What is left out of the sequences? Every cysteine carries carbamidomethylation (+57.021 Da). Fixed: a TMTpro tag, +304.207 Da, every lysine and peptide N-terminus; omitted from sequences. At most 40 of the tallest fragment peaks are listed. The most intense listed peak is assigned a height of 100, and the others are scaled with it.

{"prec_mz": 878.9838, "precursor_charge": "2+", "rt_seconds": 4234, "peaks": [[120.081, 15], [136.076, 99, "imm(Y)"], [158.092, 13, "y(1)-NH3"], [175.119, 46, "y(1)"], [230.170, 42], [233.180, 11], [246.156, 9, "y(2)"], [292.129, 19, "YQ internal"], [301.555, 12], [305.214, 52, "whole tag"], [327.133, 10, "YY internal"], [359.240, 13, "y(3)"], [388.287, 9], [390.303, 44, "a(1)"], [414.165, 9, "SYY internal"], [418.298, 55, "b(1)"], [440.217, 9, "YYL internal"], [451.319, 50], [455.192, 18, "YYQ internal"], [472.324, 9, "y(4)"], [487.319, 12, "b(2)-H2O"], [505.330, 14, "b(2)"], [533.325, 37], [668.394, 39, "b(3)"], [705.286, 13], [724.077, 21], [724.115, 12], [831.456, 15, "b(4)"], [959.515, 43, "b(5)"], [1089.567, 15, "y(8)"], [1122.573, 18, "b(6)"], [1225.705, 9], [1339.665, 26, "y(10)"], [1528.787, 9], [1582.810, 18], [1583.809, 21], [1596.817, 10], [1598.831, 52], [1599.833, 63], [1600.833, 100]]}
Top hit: ISYYQYYLIAR
How sure: 99%
Formula: C79[13C]7H126N16[15N]2O21 | Theoretical neutral mass: 1755.9520 Da | Cleavages seen: 10 of 10 | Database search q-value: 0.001 | Source protein: Long-chain-fatty-acid--CoA ligase ACSBG1 (Acsbg1, Q924N5) | Neutral mass: 1755.953 Da | Order not fixed by the main ion series: none

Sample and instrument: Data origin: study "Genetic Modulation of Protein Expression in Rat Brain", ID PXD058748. The sample was prepared from Rattus norvegicus. Recorded for this sample: material: whole brain. The enzyme used for digestion was trypsin. Mass spectrometer Orbitrap Fusion, fragmentation HCD.